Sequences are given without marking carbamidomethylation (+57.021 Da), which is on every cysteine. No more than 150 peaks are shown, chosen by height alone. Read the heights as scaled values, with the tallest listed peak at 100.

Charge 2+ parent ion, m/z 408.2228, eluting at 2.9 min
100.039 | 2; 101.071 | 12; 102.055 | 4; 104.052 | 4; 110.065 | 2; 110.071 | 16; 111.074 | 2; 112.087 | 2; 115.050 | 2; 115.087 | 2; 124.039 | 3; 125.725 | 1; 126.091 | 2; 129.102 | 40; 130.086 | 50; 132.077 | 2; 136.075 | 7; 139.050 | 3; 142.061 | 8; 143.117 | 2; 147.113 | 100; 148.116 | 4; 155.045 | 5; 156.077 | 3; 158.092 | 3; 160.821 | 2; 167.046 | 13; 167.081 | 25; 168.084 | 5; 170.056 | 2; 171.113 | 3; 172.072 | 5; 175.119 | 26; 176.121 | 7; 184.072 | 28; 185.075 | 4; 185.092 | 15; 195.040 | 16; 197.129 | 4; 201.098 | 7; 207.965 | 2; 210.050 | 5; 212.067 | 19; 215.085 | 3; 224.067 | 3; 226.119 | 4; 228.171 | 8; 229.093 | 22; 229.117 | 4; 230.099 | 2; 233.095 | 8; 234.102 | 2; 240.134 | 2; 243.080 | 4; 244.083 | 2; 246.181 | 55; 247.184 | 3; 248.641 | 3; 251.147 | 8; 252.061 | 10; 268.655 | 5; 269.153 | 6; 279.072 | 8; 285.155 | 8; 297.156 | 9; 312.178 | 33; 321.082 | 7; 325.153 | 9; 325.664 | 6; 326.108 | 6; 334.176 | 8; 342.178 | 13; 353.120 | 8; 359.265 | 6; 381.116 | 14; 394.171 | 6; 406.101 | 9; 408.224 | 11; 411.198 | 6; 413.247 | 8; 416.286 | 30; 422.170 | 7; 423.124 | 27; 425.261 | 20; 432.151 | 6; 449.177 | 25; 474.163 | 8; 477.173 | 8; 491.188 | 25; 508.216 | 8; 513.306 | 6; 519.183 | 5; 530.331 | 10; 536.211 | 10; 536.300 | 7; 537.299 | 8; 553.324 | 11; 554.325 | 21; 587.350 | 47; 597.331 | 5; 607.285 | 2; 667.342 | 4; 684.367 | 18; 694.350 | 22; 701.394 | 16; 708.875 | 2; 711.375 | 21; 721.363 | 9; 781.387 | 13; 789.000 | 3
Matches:
1. NNGNGLVK (99%)
Modified residues: none
Elemental formula: C33H58N12O12
Calculated mass: 814.4297 Da
Intensity explained: 39%
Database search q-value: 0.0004
Order taken from the database: none
Interpreted peaks:
| m/z | ion |
|---|---|
| 129.102 | y1-18 |
| 130.086 | y1-17 |
| 147.113 | y1 |
| 148.116 | y1 13C |
| 201.098 | a2 |
| 212.067 | b2-17 |
| 228.171 | y2-18 |
| 229.093 | b2 |
| 230.099 | b2 13C |
| 246.181 | y2 |
| 247.184 | y2 13C |
| 285.155 | internal NGL |
| 342.178 | internal GNGL |
| 359.265 | y3 |
| 408.224 | prec^2 |
| 416.286 | y4 |
| 513.306 | y5-17 |
| 530.331 | y5 |
| 587.350 | y6 |
| 684.367 | y7-17 |
| 701.394 | y7 |

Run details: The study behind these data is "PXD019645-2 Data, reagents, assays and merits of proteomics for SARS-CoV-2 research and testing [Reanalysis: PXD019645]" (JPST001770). The enzyme used for digestion was trypsin. These spectra were measured on Orbitrap Fusion Lumos.